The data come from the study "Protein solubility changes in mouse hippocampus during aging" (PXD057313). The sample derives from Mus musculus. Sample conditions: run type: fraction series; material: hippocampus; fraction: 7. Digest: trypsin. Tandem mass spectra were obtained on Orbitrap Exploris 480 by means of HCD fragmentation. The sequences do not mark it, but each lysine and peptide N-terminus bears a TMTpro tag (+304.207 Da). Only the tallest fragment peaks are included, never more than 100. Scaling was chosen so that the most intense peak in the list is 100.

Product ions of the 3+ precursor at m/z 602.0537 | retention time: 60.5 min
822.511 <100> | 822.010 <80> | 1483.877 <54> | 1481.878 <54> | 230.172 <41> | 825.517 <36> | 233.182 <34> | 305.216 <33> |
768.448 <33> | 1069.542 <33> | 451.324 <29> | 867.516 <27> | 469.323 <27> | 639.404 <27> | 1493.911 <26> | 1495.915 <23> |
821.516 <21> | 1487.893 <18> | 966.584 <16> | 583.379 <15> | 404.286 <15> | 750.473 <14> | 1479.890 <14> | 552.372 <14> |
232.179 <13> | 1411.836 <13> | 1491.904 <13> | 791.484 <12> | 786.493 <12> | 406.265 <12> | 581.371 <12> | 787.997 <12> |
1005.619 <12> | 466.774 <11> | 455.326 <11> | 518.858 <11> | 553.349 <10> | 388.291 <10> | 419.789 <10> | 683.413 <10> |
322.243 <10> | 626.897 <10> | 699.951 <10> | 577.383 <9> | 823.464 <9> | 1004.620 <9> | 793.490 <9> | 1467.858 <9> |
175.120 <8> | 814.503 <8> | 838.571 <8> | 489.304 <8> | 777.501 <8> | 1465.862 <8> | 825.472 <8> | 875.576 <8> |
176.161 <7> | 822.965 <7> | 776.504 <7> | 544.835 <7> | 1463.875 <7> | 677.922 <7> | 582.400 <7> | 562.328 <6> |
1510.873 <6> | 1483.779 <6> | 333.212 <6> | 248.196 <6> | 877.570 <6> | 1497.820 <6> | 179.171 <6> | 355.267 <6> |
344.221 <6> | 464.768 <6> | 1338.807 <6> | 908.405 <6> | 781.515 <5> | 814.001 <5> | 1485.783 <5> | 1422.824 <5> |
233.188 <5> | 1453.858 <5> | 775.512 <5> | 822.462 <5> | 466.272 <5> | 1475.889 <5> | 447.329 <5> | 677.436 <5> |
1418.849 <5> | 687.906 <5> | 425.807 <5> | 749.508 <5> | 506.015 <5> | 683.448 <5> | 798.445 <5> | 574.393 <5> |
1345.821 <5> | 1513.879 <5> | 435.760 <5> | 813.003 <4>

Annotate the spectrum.
305.216 -> whole tag, 768.448 -> y4, 451.324 -> y1, 867.516 -> y5, 469.323 -> b3 2+, 639.404 -> y3, 966.584 -> y6, 583.379 -> b5 2+, 552.372 -> y2, 406.265 -> b1, 518.858 -> b4 2+, 419.789 -> b2 2+, 626.897 -> b6 2+, 699.951 -> y7 2+, 838.571 -> b2

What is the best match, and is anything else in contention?
TKVVESTK
Assignment confidence: firm
Alternative assignments: none found

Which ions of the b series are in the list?
b1, b2, b3, b4, b5 and b6.

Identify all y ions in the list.
y1, y2, y3, y4, y5, y6 and y7.

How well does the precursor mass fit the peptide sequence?
The m/z calculates to 602.0502, so the error is +5.8 ppm.